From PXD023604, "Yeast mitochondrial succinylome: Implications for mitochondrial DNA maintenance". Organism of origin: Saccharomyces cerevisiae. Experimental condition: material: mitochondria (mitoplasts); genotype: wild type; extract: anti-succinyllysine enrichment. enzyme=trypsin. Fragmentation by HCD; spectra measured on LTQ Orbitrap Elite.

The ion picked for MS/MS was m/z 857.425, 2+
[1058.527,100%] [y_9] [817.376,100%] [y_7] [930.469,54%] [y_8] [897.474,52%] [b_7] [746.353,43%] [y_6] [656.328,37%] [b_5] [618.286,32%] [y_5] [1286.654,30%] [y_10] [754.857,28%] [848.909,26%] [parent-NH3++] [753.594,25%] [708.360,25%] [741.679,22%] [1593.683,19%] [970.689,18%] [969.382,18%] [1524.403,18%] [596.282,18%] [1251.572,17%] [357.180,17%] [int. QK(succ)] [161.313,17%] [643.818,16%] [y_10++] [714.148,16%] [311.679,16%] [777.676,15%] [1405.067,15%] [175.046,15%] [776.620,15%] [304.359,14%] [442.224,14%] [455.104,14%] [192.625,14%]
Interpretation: AVEQK(succ)QIAQQDAER
Estimated confidence: 90%
Modified residues: succinylation on K5; Matched intensity: 58%; Backbone bonds with an ion: 6 of 13; Organism: Saccharomyces cerevisiae; Measured neutral mass: 1712.835 Da